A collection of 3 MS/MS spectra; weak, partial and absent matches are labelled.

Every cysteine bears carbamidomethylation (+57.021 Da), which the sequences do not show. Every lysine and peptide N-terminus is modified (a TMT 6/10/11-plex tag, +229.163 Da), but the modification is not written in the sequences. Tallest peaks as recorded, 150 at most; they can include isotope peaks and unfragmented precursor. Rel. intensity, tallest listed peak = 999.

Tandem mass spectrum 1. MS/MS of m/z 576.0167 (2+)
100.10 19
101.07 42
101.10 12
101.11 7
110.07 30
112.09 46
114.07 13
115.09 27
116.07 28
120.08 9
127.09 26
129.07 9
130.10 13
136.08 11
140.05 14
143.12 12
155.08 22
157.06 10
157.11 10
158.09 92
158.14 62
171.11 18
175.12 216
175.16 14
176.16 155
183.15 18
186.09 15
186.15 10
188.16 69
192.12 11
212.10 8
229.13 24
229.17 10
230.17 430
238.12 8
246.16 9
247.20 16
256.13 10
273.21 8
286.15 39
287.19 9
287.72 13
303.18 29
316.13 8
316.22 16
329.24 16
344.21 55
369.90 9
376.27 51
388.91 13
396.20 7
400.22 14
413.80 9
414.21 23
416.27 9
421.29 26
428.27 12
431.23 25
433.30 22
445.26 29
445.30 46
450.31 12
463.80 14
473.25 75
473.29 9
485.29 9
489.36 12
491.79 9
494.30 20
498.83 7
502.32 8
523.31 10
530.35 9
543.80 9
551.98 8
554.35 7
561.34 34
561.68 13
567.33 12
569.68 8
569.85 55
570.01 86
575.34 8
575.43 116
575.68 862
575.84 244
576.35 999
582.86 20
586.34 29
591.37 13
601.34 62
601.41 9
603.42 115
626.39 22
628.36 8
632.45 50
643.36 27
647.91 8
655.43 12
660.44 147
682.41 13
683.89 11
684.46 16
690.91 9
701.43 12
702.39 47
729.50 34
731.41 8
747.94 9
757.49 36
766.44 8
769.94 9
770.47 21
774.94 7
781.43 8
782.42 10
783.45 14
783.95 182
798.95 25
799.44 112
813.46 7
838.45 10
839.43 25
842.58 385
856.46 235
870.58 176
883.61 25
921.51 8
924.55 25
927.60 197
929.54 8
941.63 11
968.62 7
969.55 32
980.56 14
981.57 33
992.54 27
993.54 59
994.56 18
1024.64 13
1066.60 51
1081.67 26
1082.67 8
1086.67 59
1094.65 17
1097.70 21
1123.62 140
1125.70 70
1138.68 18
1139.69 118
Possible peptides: none found
Neutral mass: 1150.019 Da

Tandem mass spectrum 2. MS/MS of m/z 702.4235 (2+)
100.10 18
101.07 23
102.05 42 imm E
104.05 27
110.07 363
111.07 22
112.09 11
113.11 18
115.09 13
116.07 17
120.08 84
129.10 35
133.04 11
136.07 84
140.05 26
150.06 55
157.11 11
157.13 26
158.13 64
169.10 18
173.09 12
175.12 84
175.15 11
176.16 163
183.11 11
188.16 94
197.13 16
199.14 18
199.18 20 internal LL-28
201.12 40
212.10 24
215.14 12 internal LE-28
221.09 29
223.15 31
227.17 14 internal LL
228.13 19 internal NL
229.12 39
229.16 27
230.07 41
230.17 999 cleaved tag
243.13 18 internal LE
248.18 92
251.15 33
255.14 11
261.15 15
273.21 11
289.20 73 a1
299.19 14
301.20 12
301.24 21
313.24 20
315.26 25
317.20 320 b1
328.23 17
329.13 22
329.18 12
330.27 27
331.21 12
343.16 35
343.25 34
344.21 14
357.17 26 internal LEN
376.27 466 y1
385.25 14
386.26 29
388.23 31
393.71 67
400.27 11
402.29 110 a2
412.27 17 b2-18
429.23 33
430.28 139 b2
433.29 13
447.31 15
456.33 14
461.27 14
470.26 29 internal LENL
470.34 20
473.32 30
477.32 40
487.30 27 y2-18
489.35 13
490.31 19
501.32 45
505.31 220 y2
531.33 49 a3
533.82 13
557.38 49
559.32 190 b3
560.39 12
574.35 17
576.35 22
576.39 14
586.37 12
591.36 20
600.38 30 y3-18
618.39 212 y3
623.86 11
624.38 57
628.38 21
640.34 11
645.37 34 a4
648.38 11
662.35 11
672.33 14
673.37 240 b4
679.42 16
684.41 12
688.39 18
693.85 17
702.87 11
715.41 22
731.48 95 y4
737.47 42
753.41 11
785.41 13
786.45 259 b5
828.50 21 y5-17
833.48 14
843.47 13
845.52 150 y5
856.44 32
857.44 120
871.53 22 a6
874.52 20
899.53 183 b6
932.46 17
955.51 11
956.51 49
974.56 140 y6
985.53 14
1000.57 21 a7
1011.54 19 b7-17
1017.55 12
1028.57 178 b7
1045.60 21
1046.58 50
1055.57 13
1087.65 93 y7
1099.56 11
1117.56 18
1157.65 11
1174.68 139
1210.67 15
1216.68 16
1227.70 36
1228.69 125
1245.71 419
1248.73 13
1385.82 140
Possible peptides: {"SLENLLEK": 0.65, "SELNLLEK": 0.10, "none of these": 0.25}
Neutral mass: 1402.832 Da

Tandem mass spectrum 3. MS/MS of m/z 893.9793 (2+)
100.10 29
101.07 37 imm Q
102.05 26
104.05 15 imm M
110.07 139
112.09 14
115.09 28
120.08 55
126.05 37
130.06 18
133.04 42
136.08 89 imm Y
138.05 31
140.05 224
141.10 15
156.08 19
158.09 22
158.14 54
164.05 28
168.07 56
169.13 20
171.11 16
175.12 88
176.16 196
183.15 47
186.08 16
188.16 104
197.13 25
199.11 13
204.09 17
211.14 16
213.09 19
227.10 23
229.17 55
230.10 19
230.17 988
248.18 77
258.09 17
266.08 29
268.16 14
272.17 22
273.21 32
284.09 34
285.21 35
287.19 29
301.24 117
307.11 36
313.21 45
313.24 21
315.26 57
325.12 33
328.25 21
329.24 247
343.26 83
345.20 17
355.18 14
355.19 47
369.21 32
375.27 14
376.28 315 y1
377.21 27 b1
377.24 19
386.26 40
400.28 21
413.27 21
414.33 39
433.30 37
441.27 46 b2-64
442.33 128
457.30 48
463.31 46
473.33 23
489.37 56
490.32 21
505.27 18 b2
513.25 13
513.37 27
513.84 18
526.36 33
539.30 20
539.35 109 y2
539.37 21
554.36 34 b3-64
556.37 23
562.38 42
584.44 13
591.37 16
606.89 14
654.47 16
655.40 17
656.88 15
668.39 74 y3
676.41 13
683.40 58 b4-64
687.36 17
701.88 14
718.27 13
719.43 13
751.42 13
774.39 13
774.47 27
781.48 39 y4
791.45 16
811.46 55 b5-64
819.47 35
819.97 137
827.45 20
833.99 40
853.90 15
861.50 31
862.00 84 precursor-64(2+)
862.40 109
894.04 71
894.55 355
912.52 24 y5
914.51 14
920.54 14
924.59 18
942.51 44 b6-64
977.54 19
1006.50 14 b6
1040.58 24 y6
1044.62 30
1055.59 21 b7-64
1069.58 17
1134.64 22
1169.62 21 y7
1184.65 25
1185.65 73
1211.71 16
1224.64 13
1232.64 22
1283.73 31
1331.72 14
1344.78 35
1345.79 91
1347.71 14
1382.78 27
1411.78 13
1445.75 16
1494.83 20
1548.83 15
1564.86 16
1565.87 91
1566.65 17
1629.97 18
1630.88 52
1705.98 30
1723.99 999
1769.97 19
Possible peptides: {"M[+15.9949]QLEQMIEYK": 0.90}
Modifications: oxidation on M1
Molecular formula: C73[13C]8H133N15[15N]2O23S2
Monoisotopic mass: 1785.9411 Da
Precursor error: +1.7 ppm
Neutral mass: 1785.944 Da

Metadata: The sample was sourced from Nematostella vectensis. Digest: trypsin. Data acquired on Q Exactive.